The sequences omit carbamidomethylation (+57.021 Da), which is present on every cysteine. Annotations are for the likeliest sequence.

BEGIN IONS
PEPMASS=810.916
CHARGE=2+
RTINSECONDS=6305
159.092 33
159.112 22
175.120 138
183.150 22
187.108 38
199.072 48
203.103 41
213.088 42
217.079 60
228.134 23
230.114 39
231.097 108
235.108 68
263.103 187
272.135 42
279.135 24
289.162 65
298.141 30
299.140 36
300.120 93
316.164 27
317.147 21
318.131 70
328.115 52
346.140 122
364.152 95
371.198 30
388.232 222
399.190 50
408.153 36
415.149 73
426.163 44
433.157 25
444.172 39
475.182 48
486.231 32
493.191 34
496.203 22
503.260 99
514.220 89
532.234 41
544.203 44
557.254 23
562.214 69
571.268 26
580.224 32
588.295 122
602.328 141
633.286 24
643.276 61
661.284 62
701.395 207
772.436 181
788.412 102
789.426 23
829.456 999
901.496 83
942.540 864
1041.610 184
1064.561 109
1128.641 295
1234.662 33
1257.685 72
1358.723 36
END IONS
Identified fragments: 175.120 y1 +R | 289.162 y2 +N | 388.232 y3 +V | 503.260 y4 +D | 602.328 y5 +V | 701.395 y6 +V | 772.436 y7 +A | 829.456 y8 +G | 942.540 y9 +L | 1041.610 y10 +V | 1128.641 y11 +S | 1257.685 y12 +E | 1358.723 y13 +T | 263.103 b2 +FD | 364.152 b3 +T | 493.191 b4 +E | 580.224 b5 +S | 272.135 y2-NH3 | 486.231 y4-NH3 | 346.140 b3-H2O | 475.182 b4-H2O | 562.214 b5-H2O | 661.284 b6-H2O | 235.108 a2 | 159.112 SV-CO internal | 187.108 SV internal | 203.103 TE-CO internal | 213.088 TE-H2O internal | 228.134 GAV internal | 231.097 TE internal | 300.120 TES-H2O internal | 318.131 TES internal | 433.157 DTES internal
Ranked matches:
  FDTESVLGAVVDVNR, confident
Elemental formula: C70H113N19O25
Monoisotopic mass: 1619.8155 Da
Cleavages seen: 13 of 14
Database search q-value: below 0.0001
Measured neutral mass: 1619.817 Da
Order taken from the database: F1-D2

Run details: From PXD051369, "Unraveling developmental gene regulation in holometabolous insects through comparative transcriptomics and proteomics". The sample originates from Bombyx mori. Conditions of this sample: material: whole animal; time: pupa, day 3 post-pupation; stage: pupa. The protease here was trypsin. Measured on Orbitrap Exploris 480 (HCD).